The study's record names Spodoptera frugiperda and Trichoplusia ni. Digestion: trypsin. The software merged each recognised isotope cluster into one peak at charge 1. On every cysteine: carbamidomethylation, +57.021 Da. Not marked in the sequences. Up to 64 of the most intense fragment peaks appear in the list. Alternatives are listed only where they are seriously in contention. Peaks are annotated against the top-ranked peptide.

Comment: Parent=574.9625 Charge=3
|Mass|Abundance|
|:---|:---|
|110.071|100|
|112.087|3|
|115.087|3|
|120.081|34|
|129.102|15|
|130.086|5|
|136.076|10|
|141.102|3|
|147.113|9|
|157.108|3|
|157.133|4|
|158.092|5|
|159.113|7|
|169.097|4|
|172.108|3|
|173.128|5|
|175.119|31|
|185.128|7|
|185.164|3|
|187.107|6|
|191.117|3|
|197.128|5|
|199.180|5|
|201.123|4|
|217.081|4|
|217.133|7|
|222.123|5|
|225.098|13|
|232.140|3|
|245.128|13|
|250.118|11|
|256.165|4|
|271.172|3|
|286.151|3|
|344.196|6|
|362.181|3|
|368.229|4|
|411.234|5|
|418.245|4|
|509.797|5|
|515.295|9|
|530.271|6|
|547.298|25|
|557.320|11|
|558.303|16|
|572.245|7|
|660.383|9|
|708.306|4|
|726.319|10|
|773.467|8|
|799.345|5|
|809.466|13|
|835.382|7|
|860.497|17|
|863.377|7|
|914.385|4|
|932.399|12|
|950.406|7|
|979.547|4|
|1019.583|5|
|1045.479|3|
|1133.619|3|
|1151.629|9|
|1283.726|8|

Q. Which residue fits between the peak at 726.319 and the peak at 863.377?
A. That is a gap of 137.058, so it matches histidine (H) (residue mass 137.059).

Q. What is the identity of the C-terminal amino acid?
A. R (arginine).

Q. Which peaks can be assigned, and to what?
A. 175.119 -> y1, 547.298 -> y4, 660.383 -> y5, 773.467 -> y6, 860.497 -> y7, 1151.629 -> y10, 225.098 -> b2, 572.245 -> b5, 726.319 -> b7, 863.377 -> b8, 950.406 -> b9, 157.108 -> y1-H2O, 158.092 -> y1-NH3, 286.151 -> y2-NH3, 530.271 -> y4-NH3, 979.547 -> y8-H2O, 1133.619 -> y10-H2O, 708.306 -> b7-H2O, 932.399 -> b9-H2O, 1045.479 -> b10-H2O, 835.382 -> a8, 141.102 -> int(AP-CO), 169.097 -> int(AP), 173.128 -> int(SL-CO), 201.123 -> int(SL), 217.081 -> int(SE), 217.133 -> int(PF-CO), 245.128 -> int(PF), 110.071 -> H immonium, 112.087 -> R-NH3 immonium, 120.081 -> F immonium

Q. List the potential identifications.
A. HSEFAPGHSLLPFQR - 0.99